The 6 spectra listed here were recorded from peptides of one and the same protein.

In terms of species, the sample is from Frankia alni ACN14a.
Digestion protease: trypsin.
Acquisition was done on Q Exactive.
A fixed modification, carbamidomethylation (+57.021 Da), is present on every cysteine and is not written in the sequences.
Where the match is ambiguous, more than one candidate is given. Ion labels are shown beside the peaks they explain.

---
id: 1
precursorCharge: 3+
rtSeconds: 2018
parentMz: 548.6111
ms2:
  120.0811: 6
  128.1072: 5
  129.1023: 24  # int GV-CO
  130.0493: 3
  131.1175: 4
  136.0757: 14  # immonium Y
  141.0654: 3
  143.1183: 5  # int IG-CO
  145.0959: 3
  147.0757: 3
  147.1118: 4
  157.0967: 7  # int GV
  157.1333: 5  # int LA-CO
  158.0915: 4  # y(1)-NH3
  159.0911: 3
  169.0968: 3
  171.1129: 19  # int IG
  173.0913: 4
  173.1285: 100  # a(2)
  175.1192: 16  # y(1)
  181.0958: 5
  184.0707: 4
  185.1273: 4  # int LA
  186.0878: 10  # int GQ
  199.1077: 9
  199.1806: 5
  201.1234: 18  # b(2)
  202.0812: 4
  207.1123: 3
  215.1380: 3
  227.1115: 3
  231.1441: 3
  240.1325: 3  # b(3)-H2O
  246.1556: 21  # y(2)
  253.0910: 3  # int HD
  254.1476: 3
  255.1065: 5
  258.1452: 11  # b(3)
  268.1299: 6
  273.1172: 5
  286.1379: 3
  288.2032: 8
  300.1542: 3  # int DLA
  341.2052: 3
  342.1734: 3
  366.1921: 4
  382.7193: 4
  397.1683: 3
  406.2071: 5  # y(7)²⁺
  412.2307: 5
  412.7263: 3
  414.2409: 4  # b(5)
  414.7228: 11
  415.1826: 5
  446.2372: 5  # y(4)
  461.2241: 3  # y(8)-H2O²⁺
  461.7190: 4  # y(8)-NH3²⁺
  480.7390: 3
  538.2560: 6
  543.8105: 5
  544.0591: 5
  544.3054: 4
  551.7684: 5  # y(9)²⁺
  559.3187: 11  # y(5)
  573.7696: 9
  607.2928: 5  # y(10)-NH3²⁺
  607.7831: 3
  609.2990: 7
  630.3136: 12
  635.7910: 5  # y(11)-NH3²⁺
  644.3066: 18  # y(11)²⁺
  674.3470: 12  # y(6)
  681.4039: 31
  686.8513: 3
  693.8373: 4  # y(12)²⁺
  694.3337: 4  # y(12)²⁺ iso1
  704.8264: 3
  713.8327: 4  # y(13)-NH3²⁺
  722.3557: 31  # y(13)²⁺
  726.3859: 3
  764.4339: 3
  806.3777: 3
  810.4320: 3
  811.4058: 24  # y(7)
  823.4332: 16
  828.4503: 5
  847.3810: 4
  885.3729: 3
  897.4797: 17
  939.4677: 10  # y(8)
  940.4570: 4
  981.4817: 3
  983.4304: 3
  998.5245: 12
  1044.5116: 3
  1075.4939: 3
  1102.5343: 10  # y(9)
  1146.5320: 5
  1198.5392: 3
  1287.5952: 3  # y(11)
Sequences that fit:
- SIGVGQYQHDLAEAR	99%

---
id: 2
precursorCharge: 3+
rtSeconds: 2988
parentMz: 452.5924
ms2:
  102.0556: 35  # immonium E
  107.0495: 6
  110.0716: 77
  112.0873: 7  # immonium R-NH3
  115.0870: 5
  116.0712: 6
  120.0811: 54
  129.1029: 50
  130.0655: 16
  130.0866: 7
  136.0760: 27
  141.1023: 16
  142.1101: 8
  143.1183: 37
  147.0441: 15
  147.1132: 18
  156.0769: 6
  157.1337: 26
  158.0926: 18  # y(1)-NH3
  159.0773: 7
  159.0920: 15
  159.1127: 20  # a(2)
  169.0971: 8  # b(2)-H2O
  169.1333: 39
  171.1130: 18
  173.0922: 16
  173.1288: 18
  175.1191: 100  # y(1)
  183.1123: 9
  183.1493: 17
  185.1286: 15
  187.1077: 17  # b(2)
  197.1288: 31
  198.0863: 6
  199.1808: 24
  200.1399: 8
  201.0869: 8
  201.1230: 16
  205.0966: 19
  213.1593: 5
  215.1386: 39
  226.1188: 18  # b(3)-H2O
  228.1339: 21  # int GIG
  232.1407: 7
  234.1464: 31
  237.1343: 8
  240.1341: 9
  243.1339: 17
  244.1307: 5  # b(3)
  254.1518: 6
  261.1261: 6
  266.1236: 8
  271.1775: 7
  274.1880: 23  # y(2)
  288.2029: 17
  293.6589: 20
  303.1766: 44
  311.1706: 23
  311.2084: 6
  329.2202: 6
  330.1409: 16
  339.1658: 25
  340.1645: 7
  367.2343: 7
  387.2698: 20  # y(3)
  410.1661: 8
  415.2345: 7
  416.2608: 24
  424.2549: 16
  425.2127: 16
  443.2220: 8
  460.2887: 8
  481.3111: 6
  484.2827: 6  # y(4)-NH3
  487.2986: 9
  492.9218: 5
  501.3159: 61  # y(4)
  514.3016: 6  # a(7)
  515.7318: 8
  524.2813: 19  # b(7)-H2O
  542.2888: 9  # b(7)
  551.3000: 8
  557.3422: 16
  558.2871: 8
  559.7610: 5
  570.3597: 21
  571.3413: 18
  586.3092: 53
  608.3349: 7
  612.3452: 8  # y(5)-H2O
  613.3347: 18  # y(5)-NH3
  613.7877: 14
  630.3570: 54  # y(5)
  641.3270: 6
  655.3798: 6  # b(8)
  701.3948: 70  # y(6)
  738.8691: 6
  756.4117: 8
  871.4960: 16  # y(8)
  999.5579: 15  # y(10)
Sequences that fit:
- VSGIGAGLAENLVR	99%

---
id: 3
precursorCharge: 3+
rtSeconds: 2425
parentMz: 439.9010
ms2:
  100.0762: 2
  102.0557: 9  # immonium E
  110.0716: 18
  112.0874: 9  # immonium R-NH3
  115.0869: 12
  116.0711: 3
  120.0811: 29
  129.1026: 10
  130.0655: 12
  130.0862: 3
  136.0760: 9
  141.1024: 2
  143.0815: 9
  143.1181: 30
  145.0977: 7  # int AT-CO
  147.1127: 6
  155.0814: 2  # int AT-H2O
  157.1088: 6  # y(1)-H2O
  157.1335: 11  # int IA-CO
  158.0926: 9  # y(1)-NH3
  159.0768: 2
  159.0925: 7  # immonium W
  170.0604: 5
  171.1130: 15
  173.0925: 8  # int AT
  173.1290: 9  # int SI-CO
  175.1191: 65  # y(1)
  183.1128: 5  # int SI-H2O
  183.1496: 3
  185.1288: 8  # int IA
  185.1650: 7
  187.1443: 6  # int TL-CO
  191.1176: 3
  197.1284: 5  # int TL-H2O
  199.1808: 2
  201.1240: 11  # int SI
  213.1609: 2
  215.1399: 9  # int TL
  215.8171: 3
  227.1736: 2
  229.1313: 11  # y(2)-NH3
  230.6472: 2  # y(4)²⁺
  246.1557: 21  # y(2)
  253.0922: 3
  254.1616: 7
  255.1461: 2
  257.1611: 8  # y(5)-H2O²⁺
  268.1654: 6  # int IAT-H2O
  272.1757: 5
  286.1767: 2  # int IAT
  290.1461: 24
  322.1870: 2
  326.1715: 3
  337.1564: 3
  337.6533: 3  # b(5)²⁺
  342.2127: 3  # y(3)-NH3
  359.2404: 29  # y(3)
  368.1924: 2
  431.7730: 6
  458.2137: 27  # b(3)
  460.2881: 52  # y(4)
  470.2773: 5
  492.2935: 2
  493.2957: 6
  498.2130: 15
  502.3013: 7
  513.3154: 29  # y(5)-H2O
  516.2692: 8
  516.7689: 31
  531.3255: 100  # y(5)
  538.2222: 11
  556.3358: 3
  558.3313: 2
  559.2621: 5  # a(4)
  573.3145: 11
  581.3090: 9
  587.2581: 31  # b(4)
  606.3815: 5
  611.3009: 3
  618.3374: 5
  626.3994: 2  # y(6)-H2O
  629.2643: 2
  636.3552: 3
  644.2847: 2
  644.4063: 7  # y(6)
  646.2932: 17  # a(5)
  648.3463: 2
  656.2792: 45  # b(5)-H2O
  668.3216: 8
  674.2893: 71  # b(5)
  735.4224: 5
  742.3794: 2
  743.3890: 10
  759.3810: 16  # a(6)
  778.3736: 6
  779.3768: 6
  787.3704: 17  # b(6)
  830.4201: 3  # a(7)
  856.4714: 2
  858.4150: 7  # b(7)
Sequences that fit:
- RWDESIATLAR	99%

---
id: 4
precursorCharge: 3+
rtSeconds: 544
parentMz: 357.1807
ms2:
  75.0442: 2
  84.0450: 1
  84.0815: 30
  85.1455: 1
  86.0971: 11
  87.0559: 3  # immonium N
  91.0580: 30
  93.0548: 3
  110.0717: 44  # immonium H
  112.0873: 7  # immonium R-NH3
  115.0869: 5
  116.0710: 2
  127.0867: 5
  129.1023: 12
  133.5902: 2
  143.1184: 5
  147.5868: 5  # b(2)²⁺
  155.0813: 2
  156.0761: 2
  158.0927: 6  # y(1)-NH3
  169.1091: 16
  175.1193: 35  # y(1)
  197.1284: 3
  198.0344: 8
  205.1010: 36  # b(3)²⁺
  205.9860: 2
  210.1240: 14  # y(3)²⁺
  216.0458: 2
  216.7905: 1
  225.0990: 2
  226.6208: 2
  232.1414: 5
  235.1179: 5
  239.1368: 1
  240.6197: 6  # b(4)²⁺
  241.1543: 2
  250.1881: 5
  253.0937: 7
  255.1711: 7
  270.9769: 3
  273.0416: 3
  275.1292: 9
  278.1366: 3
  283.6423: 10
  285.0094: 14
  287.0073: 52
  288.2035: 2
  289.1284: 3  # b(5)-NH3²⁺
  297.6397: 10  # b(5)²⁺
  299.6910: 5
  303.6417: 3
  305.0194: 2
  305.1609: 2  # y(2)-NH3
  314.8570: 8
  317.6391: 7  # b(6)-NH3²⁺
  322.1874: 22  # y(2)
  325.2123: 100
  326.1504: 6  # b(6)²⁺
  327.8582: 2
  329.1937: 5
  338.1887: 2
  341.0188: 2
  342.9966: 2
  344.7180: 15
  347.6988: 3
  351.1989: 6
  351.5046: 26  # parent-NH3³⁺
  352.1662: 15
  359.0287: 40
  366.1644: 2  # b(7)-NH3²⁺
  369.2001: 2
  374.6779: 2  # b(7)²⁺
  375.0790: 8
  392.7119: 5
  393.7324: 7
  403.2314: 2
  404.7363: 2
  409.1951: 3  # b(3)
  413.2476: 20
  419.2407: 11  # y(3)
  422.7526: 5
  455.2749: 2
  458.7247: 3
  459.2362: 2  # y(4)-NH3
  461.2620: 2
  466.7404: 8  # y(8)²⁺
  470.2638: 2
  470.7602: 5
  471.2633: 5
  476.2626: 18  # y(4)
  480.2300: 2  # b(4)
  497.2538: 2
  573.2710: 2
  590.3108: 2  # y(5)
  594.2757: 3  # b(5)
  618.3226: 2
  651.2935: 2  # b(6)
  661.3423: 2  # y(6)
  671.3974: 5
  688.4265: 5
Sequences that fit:
- HRDANGPFR	99%

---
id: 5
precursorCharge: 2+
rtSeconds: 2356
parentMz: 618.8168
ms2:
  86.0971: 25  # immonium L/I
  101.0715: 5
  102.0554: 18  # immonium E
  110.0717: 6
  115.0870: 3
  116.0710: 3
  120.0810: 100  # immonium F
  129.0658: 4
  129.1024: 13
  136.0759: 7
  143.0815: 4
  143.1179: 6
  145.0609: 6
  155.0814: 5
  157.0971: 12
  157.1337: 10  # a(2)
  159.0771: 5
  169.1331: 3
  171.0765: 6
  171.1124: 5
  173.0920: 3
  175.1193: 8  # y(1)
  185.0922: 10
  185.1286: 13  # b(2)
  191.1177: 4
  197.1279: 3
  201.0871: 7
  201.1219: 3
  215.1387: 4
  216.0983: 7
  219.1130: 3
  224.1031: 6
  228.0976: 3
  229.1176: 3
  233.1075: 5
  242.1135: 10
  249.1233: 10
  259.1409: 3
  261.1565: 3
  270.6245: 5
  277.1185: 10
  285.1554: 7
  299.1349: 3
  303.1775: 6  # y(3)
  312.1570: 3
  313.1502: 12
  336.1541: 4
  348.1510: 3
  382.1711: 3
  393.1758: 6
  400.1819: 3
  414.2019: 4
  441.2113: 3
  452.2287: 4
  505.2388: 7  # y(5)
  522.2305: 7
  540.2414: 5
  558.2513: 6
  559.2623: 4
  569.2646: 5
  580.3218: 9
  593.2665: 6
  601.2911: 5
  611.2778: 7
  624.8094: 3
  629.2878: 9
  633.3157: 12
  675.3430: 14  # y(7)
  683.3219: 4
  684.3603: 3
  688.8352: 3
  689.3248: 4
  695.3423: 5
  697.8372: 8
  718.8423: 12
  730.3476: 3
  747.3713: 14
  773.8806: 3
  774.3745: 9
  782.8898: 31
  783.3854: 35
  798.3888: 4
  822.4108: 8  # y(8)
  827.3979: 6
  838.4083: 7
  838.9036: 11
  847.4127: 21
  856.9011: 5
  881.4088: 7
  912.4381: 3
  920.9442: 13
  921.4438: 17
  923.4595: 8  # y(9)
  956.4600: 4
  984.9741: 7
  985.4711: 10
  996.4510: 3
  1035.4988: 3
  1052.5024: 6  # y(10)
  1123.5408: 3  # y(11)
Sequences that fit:
- IAETFGISDAGR	99%

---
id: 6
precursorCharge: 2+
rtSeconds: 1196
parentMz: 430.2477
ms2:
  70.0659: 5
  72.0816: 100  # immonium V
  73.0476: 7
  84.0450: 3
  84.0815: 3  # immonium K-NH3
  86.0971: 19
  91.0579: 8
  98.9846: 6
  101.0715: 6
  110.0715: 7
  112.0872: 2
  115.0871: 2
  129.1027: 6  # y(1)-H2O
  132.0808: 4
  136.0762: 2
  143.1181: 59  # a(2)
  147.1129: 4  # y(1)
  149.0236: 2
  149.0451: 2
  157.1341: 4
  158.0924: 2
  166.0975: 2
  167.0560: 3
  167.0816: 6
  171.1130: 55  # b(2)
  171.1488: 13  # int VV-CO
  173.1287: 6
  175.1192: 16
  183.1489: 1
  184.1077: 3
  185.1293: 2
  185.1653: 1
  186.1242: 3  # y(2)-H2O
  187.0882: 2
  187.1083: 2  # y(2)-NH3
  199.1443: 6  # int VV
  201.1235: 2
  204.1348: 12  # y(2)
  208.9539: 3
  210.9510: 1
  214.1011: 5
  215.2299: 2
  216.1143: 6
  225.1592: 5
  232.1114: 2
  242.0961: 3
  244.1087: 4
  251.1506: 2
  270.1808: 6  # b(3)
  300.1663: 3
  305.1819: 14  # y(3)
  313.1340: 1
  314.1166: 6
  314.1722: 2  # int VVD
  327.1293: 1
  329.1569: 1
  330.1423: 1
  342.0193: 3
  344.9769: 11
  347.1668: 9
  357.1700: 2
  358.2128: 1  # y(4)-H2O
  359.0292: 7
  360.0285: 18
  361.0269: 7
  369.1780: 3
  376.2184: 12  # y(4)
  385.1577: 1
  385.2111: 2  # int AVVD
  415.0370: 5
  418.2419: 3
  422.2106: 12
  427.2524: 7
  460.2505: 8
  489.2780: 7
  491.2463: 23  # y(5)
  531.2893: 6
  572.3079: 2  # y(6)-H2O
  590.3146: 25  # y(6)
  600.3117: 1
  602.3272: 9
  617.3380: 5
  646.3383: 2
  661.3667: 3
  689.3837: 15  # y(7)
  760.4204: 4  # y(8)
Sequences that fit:
- VAVVDATGK	99%
Probable second peptide in the scan: QMAAIGDR, 2+, precursor 431.22. Ions: y(1) 175.1192, y(3) 347.1668, y(4) 460.2505, y(5) 531.2893, y(6) 602.3272

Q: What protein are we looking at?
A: Transcriptional accessory protein (FRAAL0492, Q0RTD4).

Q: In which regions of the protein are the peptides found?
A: IAETFGISDAGR (267-278), VAVVDATGK (351-359), RWDESIATLAR (374-384), SIGVGQYQHDLAEAR (475-489), VSGIGAGLAENLVR (520-533), HRDANGPFR (534-542).

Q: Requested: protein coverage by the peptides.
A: Of 895 residues, they cover 70 (8%).